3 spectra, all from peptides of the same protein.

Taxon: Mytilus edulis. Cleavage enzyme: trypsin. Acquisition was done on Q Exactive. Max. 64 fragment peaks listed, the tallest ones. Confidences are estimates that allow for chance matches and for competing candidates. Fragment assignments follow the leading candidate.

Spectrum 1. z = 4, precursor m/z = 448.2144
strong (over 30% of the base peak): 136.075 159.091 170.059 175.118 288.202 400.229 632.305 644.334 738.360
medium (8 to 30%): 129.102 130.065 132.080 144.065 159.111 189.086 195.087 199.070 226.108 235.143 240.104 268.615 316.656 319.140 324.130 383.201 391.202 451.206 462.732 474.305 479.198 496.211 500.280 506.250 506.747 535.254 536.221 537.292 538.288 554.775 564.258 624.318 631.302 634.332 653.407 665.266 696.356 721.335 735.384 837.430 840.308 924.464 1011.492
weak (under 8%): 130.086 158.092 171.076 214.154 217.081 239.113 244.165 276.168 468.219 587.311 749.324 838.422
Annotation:
y3 400.229
y6 738.360
y1 175.118
imm W 159.091
y5 624.318
y10^2 554.775
y4 537.292
y9 1011.492
y9^2+i 506.747
y3-NH3 383.201
y9^2 506.250
internal HGE 324.130
y8^2 462.732
y7 837.430
y8 924.464
y15^3 535.254
y6-NH3 721.335
y1-NH3 158.092
Best candidate: WATHGEPSSVNSHPQR (0.99)

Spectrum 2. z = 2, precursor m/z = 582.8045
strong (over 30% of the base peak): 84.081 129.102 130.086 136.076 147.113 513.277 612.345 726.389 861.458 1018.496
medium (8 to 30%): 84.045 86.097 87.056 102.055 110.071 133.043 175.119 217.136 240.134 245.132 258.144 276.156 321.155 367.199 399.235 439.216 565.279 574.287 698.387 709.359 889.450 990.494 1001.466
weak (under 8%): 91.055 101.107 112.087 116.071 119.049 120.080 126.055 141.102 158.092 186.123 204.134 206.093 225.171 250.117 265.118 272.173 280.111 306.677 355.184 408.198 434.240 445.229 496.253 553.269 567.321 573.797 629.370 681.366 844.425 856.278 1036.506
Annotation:
imm Y 136.076
b6 726.389
imm K-NH3 84.081
a7 861.458
y1-H2O 129.102
y1 147.113
b4 513.277
y1-NH3 130.086
b5 612.345
b8 1018.496
y2-H2O 258.144
b7 889.450
y8-H2O 990.494
imm E 102.055
imm N 87.056
y2 276.156
imm E-H2O 84.045
precursor-NH3^2 574.287
imm L/I 86.097
y3 439.216
b6-NH3 709.359
b3 399.235
b8-NH3 1001.466
imm R-NH3 112.087
precursor-H2O^2 573.797
b7^2 445.229
b4-NH3 496.253
b5^2 306.677
b6-NH3^2 355.184
imm K 101.107
Best candidate: RLENVNYEK (0.99)

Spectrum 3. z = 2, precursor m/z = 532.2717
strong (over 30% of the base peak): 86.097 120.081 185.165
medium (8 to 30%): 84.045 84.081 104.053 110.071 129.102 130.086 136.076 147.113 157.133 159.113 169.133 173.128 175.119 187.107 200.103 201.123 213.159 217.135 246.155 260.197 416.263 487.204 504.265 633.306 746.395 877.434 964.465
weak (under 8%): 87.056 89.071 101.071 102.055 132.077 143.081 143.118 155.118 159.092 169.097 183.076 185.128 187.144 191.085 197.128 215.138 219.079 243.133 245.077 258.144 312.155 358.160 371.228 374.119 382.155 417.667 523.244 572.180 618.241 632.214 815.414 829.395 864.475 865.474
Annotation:
imm L/I 86.097
imm M 104.053
y1-H2O 129.102
imm K-NH3 84.081
y1 147.113
y6 746.395
a2 159.113
y7 877.434
y8 964.465
y1-NH3 130.086
b2 187.107
imm E-H2O 84.045
y4 504.265
y5 633.306
y2 260.197
internal LEDE 487.204
internal LED 358.160
imm E 102.055
internal EDE 374.119
b2-H2O 169.097
y3-H2O 371.228
Best candidate: VSMLEDEIK (0.99)

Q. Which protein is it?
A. glutamine--fructose-6-phosphate transaminase (isomerizing) (MEDL_32506, A0A8S3SJS4).

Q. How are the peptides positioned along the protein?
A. VSMLEDEIK (35-43), RLENVNYEK (44-52), WATHGEPSSVNSHPQR (65-80).

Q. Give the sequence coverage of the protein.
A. 7% (34 of 503 residues).